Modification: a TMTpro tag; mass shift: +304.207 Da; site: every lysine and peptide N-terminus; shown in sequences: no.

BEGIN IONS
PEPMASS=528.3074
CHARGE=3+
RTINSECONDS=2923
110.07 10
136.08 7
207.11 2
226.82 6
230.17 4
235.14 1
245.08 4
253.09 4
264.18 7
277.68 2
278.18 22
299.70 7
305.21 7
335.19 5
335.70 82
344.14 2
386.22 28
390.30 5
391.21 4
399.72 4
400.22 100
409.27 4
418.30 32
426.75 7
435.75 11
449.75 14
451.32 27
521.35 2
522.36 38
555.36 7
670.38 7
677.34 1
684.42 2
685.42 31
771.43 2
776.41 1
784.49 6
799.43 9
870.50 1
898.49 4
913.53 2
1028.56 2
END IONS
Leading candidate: LHDEVYAK
How sure: 99%
Alternatives: none close
Theoretical neutral mass: 1581.9012 Da
Error: -0.5 ppm
Backbone bonds with an ion: 7 of 7
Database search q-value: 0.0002
Measured neutral mass: 1581.900 Da
Labelled peaks: y1 = 451.32 | y2 = 522.36 | y3 = 685.42 | y4 = 784.49 | y5 = 913.53 | y6 = 1028.56 | b1 = 418.30 | b2 = 555.36 | b2^2+ = 278.18 | b3 = 670.38 | b3^2+ = 335.70 | b4 = 799.43 | b4^2+ = 400.22 | b5 = 898.49 | b5^2+ = 449.75 | b4-18^2+ = 391.21 | a1 = 390.30 | a4 = 771.43 | a5 = 870.50 | int. DE = 245.08 | int. HD = 253.09 | int. DEV = 344.14 | imm. H = 110.07 | imm. Y = 136.08 | whole tag = 305.21

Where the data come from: The protease here was trypsin. These spectra were measured on Orbitrap Fusion Lumos.